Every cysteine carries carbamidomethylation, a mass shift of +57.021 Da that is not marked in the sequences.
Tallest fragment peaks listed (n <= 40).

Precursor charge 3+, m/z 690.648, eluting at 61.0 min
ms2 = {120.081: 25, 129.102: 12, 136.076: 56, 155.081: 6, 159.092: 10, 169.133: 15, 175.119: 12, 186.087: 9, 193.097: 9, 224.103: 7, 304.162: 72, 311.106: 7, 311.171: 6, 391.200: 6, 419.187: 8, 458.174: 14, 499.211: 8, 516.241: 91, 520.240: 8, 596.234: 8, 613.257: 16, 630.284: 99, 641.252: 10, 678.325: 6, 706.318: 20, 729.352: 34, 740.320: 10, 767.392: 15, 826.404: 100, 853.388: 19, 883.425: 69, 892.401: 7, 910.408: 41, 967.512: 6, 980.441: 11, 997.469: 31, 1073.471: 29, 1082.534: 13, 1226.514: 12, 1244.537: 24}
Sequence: KFDEWFGYNGPVNPDER
How sure: 0.99
PTMs: none; Bond coverage: 14 of 16; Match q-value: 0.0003; Observed mass: 2068.922 Da
Assignments:
- F immonium, 120.081
- Y immonium, 136.076
- int(GP), 155.081
- W immonium, 159.092
- y1+, 175.119
- y2+, 304.162
- int(PVN), 311.171
- b3+, 391.200
- y3+, 419.187
- y4-NH3+, 499.211
- y4+, 516.241
- b4+, 520.240
- y5-NH3+, 613.257
- y5+, 630.284
- a5+, 678.325
- b5+, 706.318
- y6+, 729.352
- y7+, 826.404
- b6+, 853.388
- y8+, 883.425
- b7-H2O+, 892.401
- b7+, 910.408
- y9-NH3+, 980.441
- y9+, 997.469
- b8+, 1073.471
- b10-H2O+, 1226.514
- b10+, 1244.537

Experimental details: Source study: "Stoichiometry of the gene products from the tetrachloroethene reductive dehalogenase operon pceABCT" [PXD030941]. Proteolysis was carried out with trypsin. What were the spectra measured on? Orbitrap Exploris 480.